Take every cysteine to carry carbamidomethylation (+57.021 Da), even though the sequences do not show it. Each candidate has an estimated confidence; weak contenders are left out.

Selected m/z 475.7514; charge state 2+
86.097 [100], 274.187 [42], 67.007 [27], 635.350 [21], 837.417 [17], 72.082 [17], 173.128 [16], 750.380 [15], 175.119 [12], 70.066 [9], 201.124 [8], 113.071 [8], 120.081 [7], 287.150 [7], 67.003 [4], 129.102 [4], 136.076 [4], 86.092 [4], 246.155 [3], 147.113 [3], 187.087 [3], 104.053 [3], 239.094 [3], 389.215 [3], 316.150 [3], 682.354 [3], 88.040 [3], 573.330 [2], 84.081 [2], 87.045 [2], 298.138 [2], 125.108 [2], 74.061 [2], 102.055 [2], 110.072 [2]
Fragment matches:
imm(V) 72.082
imm(L/I) 86.097
imm(D) 88.040
imm(F) 120.081
a2 173.128
y1 175.119
b2 201.124
y2 274.187
b3-H2O 298.138
b3 316.150
y3 389.215
y5 635.350
y6 750.380
y7 837.417
Suggested sequence: LSDFVDVR - 99%
Error: +1.4 ppm | Cleavages seen: 6 of 7 | Protein match: DNA gyrase subunit A (gyrA, A0A0H3C8L4) | Order not fixed by the main ion series: F4-V5

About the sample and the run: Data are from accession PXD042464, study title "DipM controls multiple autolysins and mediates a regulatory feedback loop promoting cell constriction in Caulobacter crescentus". Derived from Caulobacter vibrioides. Sample conditions: strain: NA1000 derivative; material: cells; extract: anti-FLAG co-immunoprecipitation after formaldehyde crosslinking. The digest was prepared with trypsin. Recorded with HCD fragmentation (instrument: Q Exactive Plus).